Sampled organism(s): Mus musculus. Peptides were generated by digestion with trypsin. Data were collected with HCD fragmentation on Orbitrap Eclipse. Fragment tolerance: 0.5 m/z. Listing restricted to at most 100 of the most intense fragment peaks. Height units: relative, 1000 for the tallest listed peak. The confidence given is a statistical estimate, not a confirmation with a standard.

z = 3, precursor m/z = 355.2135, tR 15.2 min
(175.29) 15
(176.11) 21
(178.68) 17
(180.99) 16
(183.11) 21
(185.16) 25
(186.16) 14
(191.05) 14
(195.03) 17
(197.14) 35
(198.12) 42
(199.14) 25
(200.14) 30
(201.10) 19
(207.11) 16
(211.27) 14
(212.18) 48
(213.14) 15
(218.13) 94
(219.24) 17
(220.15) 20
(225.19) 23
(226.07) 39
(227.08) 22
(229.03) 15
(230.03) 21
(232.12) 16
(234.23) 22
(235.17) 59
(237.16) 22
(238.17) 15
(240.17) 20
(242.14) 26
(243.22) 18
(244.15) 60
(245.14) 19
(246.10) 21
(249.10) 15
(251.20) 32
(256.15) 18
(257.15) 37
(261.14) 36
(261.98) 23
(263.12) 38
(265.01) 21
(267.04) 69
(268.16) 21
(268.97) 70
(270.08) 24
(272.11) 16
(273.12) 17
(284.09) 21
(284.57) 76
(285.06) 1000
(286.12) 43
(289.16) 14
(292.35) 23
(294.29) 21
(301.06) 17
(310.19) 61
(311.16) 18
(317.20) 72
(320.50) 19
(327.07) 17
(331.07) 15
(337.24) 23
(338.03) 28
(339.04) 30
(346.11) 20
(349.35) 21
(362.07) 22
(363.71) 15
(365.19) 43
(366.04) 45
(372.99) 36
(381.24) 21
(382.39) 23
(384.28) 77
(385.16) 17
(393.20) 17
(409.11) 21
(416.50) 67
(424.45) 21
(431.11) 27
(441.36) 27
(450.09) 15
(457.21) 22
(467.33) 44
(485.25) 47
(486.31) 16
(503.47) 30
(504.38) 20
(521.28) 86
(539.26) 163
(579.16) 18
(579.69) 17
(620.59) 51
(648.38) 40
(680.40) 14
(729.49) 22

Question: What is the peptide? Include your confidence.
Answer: RQVTYVVAK 0.98

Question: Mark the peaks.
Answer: 218.13 y2 +AK, 317.20 y3 +V, 285.06 b2 +RQ, 384.28 b3 +V, 485.25 b4 +T, 648.38 b5 +Y, 385.16 b3 13C, 486.31 b4 13C

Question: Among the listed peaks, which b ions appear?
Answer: b2, b3, b4 and b5.

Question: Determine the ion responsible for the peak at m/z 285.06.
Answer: m/z 285.06 is due to b2, that is, the first 2 residues (RQ), charge 1+.